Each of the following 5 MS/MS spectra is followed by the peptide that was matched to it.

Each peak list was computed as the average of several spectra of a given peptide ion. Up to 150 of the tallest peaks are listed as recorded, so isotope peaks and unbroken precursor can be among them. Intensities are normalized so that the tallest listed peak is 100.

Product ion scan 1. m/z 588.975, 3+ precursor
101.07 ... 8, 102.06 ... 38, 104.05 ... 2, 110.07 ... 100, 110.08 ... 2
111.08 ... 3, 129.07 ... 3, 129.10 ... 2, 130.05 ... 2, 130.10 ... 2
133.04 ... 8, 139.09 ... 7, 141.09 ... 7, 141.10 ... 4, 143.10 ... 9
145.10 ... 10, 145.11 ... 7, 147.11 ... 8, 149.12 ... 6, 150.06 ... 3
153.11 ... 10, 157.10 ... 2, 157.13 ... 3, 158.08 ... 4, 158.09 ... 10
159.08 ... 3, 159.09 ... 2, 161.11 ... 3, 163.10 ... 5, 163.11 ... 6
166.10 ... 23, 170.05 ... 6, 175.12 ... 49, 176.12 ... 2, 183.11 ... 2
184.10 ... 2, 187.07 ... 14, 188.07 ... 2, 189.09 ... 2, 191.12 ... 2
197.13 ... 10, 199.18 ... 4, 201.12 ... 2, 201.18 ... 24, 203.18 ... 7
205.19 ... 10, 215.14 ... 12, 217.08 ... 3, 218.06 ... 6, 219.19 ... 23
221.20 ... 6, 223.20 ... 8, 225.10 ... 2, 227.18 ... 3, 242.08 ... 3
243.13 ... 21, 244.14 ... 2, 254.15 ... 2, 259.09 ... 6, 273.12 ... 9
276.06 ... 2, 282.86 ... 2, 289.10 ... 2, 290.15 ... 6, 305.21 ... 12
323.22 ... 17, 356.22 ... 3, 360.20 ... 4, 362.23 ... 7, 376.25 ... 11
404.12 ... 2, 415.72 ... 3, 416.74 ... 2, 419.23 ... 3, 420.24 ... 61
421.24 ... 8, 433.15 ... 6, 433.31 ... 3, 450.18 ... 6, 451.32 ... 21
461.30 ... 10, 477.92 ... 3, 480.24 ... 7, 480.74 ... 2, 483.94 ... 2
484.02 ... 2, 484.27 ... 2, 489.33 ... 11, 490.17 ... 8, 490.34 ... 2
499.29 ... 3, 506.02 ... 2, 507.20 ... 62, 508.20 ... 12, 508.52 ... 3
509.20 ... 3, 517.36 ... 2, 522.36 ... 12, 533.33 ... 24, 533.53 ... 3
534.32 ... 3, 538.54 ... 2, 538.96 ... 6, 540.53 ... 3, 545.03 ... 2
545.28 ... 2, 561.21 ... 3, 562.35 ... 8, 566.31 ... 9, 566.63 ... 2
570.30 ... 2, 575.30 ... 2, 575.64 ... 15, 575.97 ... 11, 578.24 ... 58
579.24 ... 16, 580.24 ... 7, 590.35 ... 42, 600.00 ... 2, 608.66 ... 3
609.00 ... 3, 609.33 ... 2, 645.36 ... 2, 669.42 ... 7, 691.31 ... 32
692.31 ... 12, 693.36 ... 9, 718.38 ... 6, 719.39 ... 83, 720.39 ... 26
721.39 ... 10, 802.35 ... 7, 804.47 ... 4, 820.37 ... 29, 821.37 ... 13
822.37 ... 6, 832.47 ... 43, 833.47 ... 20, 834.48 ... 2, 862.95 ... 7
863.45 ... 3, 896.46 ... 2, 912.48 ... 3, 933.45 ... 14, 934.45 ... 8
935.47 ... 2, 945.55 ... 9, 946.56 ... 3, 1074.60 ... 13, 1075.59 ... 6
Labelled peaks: {"719.39": "b4", "507.20": "y4", "420.24": "b1", "578.24": "y5", "175.12": "y1", "832.47": "b5", "102.06": "immonium E", "691.31": "y6", "820.37": "y7", "720.39": "b4 13C", "533.33": "b2", "243.13": "internal EI", "833.47": "b5 13C", "579.24": "y5 13C", "933.45": "y8", "187.07": "internal GE", "821.37": "y7 13C", "1074.60": "b7", "508.20": "y4 13C", "692.31": "y6 13C", "215.14": "internal EI-CO", "305.21": "tag ion", "158.09": "y1-NH3", "721.39": "b4 13C2", "945.55": "b6", "273.12": "y2-NH3", "421.24": "b1 13C", "101.07": "internal AG-CO", "133.04": "immonium C(cam)", "490.17": "y4-NH3", "934.45": "y8 13C", "562.35": "a3", "580.24": "y5 13C2", "802.35": "y7-H2O", "450.18": "y3", "433.15": "y3-NH3", "1075.59": "b7 13C", "218.06": "internal GC[Carbamidomethyl]", "290.15": "y2", "822.37": "y7 13C2", "804.47": "a5", "199.18": "internal IL-CO", "509.20": "y4 13C2", "227.18": "internal IL", "129.07": "internal AG", "217.08": "y3-NH3^2", "159.08": "internal GE-CO", "561.21": "y5-NH3", "356.22": "internal EIL", "534.32": "b2 13C", "946.56": "b6 13C", "834.48": "b5 13C2", "244.14": "internal EI 13C", "289.10": "internal AGC[Carbamidomethyl]", "276.06": "internal C[Carbamidomethyl]D", "188.07": "internal GE 13C", "159.09": "y1-NH3 13C", "404.12": "internal AGC[Carbamidomethyl]D", "176.12": "y1 13C"}
Proposed sequence: [iTRAQ8plex]-N[Deamidated]IGEILELAGC[Carbamidomethyl]DR (near certain, 99%)

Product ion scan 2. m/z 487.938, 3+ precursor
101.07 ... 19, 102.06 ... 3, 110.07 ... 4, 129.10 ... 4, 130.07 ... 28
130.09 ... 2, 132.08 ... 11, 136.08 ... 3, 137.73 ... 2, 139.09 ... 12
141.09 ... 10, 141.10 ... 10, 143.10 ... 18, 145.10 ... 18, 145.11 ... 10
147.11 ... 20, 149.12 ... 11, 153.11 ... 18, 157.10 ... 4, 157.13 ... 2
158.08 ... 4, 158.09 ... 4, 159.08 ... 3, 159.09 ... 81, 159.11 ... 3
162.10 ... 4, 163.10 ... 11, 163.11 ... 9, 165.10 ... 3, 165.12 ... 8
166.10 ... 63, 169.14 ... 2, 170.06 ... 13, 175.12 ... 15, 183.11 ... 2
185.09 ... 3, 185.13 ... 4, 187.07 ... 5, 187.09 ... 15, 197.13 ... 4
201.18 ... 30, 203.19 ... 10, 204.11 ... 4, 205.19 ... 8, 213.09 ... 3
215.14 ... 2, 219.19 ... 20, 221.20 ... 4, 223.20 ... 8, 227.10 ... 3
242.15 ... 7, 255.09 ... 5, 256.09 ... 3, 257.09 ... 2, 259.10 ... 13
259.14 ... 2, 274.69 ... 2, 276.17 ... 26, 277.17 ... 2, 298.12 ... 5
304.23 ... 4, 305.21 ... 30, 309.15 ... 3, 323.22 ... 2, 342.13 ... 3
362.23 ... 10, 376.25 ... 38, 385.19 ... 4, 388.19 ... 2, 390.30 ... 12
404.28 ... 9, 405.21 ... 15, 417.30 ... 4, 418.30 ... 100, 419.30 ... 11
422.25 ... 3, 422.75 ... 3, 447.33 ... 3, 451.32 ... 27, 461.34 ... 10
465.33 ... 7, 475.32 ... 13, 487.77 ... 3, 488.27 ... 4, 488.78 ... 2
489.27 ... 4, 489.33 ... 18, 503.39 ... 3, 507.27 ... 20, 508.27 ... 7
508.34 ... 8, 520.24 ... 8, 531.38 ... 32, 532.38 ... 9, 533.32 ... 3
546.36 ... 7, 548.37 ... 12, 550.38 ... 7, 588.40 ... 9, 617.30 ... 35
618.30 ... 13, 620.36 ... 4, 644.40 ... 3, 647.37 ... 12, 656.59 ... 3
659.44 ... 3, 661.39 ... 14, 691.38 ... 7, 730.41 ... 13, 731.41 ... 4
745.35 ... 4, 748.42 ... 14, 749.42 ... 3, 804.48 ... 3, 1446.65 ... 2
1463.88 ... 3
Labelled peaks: {"418.30": "b1", "159.09": "immonium W", "617.30": "y5", "531.38": "b2", "305.21": "tag ion", "276.17": "y2", "101.07": "immonium Q", "175.12": "y1", "405.21": "y3", "618.30": "y5 13C", "390.30": "a1", "419.30": "b1 13C", "532.38": "b2 13C", "520.24": "y4", "745.35": "y6", "158.09": "y1-NH3", "731.41": "precursor^2", "503.39": "a2", "102.06": "immonium E", "342.13": "internal PDE", "309.15": "y5^2", "388.19": "y3-NH3", "277.17": "y2 13C", "259.14": "y2-NH3"}
Proposed sequence: [iTRAQ8plex]-LLWQPDETR (near certain, 99%)

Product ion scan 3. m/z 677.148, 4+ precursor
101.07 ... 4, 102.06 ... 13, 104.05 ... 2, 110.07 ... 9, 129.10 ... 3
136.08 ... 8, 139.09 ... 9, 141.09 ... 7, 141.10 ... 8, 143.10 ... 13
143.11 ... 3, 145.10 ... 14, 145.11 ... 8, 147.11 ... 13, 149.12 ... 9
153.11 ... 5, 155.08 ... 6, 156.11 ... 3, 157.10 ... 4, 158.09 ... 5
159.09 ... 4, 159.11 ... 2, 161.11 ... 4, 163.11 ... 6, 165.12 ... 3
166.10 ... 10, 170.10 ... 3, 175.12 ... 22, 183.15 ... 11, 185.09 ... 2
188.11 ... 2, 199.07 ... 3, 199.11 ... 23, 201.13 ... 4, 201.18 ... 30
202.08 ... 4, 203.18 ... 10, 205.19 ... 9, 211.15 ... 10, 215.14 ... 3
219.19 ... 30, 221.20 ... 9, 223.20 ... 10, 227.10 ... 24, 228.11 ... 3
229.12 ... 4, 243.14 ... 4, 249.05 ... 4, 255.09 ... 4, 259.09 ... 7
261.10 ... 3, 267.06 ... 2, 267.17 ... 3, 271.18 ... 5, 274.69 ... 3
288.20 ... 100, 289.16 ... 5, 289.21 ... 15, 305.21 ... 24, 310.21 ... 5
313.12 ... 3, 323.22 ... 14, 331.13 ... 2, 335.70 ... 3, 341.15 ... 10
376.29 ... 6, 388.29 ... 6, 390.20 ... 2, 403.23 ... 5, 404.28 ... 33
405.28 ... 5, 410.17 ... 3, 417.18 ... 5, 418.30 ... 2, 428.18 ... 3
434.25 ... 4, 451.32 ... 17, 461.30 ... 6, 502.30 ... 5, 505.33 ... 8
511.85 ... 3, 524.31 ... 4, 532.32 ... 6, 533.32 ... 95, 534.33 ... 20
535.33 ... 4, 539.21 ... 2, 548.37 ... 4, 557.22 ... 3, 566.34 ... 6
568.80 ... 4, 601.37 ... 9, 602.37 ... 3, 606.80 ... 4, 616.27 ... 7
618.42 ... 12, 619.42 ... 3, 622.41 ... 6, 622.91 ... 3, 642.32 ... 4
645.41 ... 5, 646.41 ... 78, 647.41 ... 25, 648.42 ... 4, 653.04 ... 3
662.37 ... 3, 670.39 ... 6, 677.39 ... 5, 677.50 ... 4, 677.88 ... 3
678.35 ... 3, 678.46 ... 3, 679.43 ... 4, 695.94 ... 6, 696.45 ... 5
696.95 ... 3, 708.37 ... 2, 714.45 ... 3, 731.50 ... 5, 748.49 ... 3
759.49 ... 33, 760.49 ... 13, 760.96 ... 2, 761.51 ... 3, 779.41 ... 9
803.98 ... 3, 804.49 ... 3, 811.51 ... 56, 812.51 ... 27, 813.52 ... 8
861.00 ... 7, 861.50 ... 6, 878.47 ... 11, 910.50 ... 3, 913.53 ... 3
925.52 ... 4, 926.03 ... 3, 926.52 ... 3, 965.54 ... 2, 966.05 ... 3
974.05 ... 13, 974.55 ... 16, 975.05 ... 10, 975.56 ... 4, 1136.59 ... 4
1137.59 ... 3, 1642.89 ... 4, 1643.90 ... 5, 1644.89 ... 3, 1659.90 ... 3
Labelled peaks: {"288.20": "y2", "533.32": "b2", "646.41": "b3", "811.51": "y7", "759.49": "b4", "404.28": "b1", "812.51": "y7 13C", "647.41": "b3 13C", "305.21": "tag ion", "227.10": "internal PE", "199.11": "internal PE-CO", "175.12": "y1", "534.33": "b2 13C", "974.55": "y14^2 13C", "289.21": "y2 13C", "974.05": "y14^2", "760.49": "b4 13C", "102.06": "immonium E", "618.42": "a3", "183.15": "internal LP-CO", "341.15": "internal PEN", "975.05": "y14^2 13C2", "211.15": "internal LP", "601.37": "y5", "813.52": "y7 13C2", "505.33": "a2", "861.00": "y12^2", "695.94": "y9^2", "376.29": "a1", "861.50": "y12^2 13C", "622.41": "y8^2", "310.21": "internal PIV", "405.28": "b1 13C", "403.23": "y3", "696.45": "y9^2 13C", "731.50": "a4", "502.30": "y4", "271.18": "y2-NH3", "158.09": "y1-NH3", "648.42": "b3 13C2", "243.14": "internal EL", "535.33": "b2 13C2", "524.31": "internal PIVVD", "202.08": "internal NS", "229.12": "internal DL", "201.13": "internal DL-CO", "975.56": "y14^2 13C3", "925.52": "y13^2", "926.03": "y13^2 13C", "714.45": "y6", "804.49": "y11^2 13C", "557.22": "internal PENSE", "602.37": "y5 13C", "803.98": "y11^2", "761.51": "b4 13C2", "313.12": "internal ENS-H2O", "619.42": "a3 13C", "228.11": "internal PE 13C", "622.91": "y8^2 13C", "926.52": "y13^2 13C2", "966.05": "y14-NH3^2 13C", "428.18": "internal PENS", "696.95": "y9^2 13C2", "215.14": "internal EL-CO", "965.54": "y14-NH3^2", "331.13": "internal ENS"}
Proposed sequence: [iTRAQ8plex]-VELLPENSEFK[iTRAQ8plex]PIVVDLR (near certain, 99%)

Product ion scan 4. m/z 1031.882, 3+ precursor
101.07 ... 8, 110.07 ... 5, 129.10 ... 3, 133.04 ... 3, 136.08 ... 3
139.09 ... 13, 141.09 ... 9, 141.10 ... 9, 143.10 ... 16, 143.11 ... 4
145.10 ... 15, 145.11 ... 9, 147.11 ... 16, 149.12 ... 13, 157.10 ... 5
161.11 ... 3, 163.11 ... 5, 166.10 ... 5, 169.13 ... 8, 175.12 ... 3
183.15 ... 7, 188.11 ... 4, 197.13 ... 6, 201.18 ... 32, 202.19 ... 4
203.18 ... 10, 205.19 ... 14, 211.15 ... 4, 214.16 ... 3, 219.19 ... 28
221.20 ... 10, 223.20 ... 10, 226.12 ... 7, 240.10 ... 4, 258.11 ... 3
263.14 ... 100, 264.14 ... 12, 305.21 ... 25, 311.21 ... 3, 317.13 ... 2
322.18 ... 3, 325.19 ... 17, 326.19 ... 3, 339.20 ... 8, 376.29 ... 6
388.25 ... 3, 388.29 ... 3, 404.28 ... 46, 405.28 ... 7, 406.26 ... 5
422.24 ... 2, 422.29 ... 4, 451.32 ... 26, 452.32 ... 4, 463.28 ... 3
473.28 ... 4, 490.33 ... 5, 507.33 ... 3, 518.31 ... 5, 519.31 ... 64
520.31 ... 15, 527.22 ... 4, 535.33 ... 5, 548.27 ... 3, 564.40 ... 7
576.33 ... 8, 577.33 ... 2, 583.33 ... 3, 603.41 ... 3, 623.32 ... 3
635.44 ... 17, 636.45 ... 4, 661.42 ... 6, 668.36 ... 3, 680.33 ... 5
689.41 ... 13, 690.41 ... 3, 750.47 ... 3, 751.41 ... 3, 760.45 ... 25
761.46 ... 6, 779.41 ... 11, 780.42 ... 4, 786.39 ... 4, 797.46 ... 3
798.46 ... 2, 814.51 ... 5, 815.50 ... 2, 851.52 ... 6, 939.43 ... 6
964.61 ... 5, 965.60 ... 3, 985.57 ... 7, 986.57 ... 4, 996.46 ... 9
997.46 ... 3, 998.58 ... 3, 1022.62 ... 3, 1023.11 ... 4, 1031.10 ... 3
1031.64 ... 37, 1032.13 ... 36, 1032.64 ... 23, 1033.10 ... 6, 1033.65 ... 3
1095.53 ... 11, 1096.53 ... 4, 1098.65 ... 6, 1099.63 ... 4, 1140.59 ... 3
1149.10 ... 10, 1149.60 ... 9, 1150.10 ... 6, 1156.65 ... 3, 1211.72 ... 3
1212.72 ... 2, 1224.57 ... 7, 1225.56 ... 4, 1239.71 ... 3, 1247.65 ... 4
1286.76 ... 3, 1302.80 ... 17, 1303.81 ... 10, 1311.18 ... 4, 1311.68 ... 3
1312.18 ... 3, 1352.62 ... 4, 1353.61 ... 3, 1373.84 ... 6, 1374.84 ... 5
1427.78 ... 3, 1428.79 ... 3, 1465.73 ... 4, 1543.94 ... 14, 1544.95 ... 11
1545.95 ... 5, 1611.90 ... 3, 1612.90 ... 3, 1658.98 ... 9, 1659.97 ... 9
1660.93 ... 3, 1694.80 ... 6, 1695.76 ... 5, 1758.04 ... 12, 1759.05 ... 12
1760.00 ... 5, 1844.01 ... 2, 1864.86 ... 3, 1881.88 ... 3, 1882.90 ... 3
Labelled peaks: {"263.14": "y2", "305.21": "tag ion", "325.19": "internal PVQ", "264.14": "y2 13C", "1095.53": "b8", "779.41": "b5", "1149.10": "b16^2", "996.46": "b7", "1149.60": "b16^2 13C", "339.20": "internal QPL", "101.07": "immonium Q", "1224.57": "b9", "1150.10": "b16^2 13C2", "939.43": "b6", "680.33": "b4", "535.33": "internal PVQPL", "406.26": "b1", "780.42": "b5 13C", "473.28": "y4", "1352.62": "b10", "1096.53": "b8 13C", "1225.56": "b9 13C", "1311.18": "b19^2", "623.32": "b3", "133.04": "immonium C(cam)", "1312.18": "b19^2 13C2", "1311.68": "b19^2 13C", "1140.59": "b16-NH3^2", "1611.90": "y12-NH3", "1612.90": "y12-NH3 13C", "751.41": "a5", "463.28": "b2", "326.19": "internal PVQ 13C", "603.41": "internal IGK[iTRAQ8plex]", "1353.61": "b10 13C", "997.46": "b7 13C", "797.46": "y7", "798.46": "y7 13C", "422.24": "internal PVQP", "317.13": "internal C[Carbamidomethyl]GV"}
Proposed sequence: [iTRAQ8plex]-TGC[Carbamidomethyl]GVC[Carbamidomethyl]GVEQLNDIGK[iTRAQ8plex]PVQPLPF (near certain, 99%)

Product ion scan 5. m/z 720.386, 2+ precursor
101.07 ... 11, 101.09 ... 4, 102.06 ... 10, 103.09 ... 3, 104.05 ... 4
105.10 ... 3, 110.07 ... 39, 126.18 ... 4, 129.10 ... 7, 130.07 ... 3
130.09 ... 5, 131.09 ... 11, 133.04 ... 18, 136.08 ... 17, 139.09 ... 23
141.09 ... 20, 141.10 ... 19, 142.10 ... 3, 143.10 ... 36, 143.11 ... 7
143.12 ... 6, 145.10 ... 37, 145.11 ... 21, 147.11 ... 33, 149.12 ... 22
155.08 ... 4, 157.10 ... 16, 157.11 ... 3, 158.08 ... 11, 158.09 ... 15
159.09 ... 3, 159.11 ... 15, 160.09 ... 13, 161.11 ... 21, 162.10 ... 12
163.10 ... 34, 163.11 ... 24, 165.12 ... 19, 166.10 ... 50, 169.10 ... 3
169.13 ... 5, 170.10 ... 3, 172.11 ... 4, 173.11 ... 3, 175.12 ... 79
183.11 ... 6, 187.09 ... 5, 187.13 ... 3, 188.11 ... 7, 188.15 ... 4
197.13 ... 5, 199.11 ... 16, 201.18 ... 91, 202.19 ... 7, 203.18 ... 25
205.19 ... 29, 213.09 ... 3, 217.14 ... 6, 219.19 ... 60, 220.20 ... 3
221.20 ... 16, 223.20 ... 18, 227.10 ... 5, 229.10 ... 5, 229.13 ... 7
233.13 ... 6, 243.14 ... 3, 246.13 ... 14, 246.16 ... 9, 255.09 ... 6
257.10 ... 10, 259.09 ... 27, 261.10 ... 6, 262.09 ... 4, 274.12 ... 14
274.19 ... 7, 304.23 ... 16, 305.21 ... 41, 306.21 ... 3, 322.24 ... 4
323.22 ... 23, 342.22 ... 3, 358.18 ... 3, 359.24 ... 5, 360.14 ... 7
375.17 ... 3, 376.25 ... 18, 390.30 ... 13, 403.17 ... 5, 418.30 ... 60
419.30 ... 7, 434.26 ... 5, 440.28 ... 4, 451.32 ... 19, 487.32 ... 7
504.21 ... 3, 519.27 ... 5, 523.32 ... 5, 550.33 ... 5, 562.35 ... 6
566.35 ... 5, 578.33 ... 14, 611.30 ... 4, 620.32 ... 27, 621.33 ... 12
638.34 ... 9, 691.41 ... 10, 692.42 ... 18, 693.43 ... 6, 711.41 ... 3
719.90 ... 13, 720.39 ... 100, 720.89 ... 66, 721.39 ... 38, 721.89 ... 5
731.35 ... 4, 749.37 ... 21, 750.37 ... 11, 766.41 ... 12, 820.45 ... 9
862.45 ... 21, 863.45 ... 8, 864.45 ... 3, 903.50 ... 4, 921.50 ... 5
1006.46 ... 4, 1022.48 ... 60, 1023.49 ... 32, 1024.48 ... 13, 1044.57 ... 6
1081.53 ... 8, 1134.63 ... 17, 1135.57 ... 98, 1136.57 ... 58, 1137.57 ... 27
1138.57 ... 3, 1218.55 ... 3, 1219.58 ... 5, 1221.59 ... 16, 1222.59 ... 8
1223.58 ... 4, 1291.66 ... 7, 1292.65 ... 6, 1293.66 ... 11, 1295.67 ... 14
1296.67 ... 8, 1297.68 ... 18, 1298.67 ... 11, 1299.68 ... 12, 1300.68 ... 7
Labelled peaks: {"720.39": "precursor^2", "175.12": "y1", "720.89": "precursor^2 13C", "418.30": "b1", "1022.48": "y8", "305.21": "tag ion", "721.39": "precursor^2 13C2", "1023.49": "y8 13C", "620.32": "y5", "749.37": "y6", "862.45": "y7", "133.04": "immonium C(cam)", "158.09": "y1-NH3", "578.33": "b2", "1024.48": "y8 13C2", "390.30": "a1", "621.33": "y5 13C", "750.37": "y6 13C", "691.41": "b3", "102.06": "immonium E", "820.45": "b4", "246.16": "y2", "863.45": "y7 13C", "1081.53": "b6", "229.13": "y2-NH3", "419.30": "b1 13C", "550.33": "a2", "519.27": "y4", "359.24": "y3", "921.50": "b5", "403.17": "internal C[Carbamidomethyl]IE", "721.89": "precursor^2 13C3", "731.35": "y6-H2O", "903.50": "b5-H2O", "504.21": "internal C[Carbamidomethyl]IET", "342.22": "y3-NH3", "159.09": "y1-NH3 13C", "864.45": "y7 13C2", "157.11": "y1-H2O", "306.21": "tag ion 13C", "375.17": "internal TC[Carbamidomethyl]I"}
Proposed sequence: [iTRAQ8plex]-LC[Carbamidomethyl]IETC[Carbamidomethyl]IAR (near certain, 99%)

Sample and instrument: Organism: Escherichia coli. For these spectra the fragmentation method was HCD.